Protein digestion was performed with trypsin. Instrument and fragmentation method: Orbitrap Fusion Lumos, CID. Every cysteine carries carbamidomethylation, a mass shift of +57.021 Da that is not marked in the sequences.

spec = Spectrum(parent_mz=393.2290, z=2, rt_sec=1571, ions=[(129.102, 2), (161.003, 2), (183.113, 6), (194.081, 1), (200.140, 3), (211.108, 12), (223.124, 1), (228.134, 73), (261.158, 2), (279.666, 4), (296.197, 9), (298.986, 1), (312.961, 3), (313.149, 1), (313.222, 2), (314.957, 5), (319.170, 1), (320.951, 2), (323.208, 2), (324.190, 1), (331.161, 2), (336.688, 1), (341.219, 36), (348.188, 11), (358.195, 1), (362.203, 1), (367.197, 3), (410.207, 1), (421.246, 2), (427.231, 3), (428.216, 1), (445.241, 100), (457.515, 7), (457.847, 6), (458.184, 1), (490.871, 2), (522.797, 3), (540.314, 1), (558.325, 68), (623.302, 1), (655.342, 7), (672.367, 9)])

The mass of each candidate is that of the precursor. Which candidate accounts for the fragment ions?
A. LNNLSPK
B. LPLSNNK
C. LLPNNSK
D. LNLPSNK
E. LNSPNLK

The peptide is LNLPSNK (D).

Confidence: 0.99
Fragment matches: y1-H2O at 129.102, a2 at 200.140, b2-NH3 at 211.108, y4^2 at 223.124, b2 at 228.134, y2 at 261.158, y5^2 at 279.666, a3 at 313.222, b3-H2O at 323.208, b3-NH3 at 324.190, y3-NH3 at 331.161, y6^2 at 336.688, b3 at 341.219, y3 at 348.188, b4-NH3 at 421.246, y4-H2O at 427.231, y4-NH3 at 428.216, y4 at 445.241, y5-H2O at 540.314, y5 at 558.325, y6-NH3 at 655.342, y6 at 672.367